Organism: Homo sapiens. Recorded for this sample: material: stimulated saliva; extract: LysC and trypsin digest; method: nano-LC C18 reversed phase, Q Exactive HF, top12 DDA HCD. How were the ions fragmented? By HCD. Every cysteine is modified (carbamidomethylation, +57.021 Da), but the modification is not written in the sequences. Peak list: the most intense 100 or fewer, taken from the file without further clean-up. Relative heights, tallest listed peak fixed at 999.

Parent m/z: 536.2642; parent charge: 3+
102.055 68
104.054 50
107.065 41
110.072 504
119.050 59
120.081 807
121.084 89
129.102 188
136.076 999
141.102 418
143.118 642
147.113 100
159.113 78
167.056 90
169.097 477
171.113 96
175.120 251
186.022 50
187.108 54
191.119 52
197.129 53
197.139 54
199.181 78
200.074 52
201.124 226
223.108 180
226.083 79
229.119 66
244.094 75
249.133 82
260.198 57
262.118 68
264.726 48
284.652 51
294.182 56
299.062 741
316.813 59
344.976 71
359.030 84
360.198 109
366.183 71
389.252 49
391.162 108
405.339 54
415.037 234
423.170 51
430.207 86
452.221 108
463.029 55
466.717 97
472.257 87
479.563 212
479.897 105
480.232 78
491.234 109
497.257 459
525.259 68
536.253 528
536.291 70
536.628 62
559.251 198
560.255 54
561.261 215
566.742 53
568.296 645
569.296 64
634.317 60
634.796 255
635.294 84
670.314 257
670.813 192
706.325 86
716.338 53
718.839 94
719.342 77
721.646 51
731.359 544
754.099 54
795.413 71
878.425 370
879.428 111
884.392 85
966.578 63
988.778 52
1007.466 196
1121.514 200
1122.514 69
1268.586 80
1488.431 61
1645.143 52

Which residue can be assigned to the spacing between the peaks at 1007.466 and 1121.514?
Gap of 114.048 observed, consistent with residue mass 114.043 for asparagine (N).

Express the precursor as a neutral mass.
Using (m/z − 1.00728) × 3, the mass is 1605.771 Da.

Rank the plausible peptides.
GLPAFNEFYAHNAR, very strong

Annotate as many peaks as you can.
- 102.06: E immonium
- 110.07: H immonium
- 120.08: F immonium
- 121.08: F immonium iso1
- 136.08: Y immonium
- 141.10: int PA-CO
- 143.12: a2
- 169.10: int PA
- 171.11: b2
- 175.12: y1
- 226.08: int NE-H2O
- 244.09: int NE
- 249.13: y4++
- 262.12: int FN
- 284.65: y5++
- 360.20: y3
- 366.18: y6++
- 391.16: int FNE
- 430.21: int PAFN
- 479.56: y12+++
- 479.90: y12+++ iso1
- 480.23: y12+++ iso2
- 497.26: y4
- 559.25: int PAFNE
- 560.26: int PAFNE iso1
- 561.26: y9++
- 568.30: y5
- 569.30: y5 iso1
- 634.80: y10++
- 635.29: y10++ iso1
- 670.31: y11++
- 670.81: y11++ iso1
- 706.33: int PAFNEF
- 718.84: y12++
- 719.34: y12++ iso1
- 731.36: y6
- 878.43: y7
- 879.43: y7 iso1
- 1007.47: y8
- 1121.51: y9
- 1122.51: y9 iso1
- 1268.59: y10